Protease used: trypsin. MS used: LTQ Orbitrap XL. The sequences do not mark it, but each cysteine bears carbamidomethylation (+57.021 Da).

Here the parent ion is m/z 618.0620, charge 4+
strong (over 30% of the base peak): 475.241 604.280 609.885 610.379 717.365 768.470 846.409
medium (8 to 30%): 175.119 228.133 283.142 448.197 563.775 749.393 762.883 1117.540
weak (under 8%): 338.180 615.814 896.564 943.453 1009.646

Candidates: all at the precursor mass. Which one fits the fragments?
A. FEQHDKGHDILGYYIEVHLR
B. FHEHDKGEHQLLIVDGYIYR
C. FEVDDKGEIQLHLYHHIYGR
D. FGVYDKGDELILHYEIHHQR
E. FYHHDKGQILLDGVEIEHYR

The answer is E, FYHHDKGQILLDGVEIEHYR.

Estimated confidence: firm, 99%
Fragment assignments: {"175.119": "y1", "338.180": "y2", "475.241": "y3", "604.280": "y4", "717.365": "y5", "846.409": "y6", "615.814": "y10^2+", "448.197": "b3", "563.775": "b9^2+", "762.883": "b13^2+", "283.142": "a2"}